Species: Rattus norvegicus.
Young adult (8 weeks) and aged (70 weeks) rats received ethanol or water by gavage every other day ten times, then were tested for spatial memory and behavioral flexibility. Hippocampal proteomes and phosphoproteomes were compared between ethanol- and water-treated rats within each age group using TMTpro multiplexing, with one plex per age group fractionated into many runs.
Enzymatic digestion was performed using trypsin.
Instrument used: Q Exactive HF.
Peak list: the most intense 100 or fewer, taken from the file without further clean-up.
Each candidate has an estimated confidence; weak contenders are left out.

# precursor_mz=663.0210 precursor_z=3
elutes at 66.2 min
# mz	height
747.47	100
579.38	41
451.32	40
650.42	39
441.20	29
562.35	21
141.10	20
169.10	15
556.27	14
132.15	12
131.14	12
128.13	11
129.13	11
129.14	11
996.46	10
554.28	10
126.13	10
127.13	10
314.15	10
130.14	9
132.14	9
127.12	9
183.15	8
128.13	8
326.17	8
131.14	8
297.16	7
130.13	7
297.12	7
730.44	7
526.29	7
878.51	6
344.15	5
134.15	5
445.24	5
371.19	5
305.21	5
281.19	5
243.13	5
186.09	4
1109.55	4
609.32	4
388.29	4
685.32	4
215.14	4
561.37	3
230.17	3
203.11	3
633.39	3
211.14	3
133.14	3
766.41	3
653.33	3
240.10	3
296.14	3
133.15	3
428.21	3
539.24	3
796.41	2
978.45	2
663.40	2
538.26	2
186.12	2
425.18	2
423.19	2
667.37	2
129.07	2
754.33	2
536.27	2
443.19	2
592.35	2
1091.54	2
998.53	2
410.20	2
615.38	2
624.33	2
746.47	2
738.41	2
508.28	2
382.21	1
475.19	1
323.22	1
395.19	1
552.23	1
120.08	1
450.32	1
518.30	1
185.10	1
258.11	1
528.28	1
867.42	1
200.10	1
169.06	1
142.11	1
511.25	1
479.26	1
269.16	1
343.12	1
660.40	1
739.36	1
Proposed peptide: LEQGQPIDDLMPAQK(+304.21) (confidence 0.99)
Modifications: a TMTpro tag on K15; Molecular formula: C80[13C]7H144N20[15N]2O28S; Precursor mass error: -0.2 ppm; Intensity explained: 87%; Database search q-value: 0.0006; Protein match: Creatine kinase B-type (Ckb, P07335); Position in protein: 367-381; Taxon: Rattus norvegicus
Matched peaks:
747.47	y4
579.38	y2
451.32	y1
650.42	y3
441.20	int(PIDD)
562.35	y2-NH3
141.10	int(PA-CO)
169.10	int(PA)
556.27	b5
132.15	reporter ion
131.14	reporter ion
128.13	reporter ion
129.13	reporter ion
129.14	reporter ion
996.46	b9
554.28	int(PIDDL)
126.13	reporter ion
127.13	reporter ion
314.15	int(QGQ)
130.14	reporter ion
132.14	reporter ion
127.12	reporter ion
183.15	int(PI-CO)
128.13	reporter ion
326.17	int(PID)
131.14	reporter ion
297.16	int(PAQ)
130.13	reporter ion
730.44	y4-NH3
878.51	y5
344.15	int(IDD)
134.15	reporter ion
371.19	b3
305.21	whole tag
243.13	b2
186.09	int(QG)
1109.55	b10
685.32	int(PIDDLM)
215.14	a2
561.37	y2-H2O
633.39	y3-NH3
211.14	int(PI)
133.14	reporter ion
766.41	b7
653.33	b6
240.10	int(EQ-H2O)
133.15	reporter ion
428.21	b4
539.24	b5-NH3
978.45	b9-H2O
538.26	b5-H2O
443.19	int(EQGQ)
1091.54	b10-H2O
410.20	b4-H2O
738.41	a7
475.19	int(DDLM)
258.11	int(EQ)
528.28	a5
200.10	int(AQ)
142.11	int(PA-CO) isotope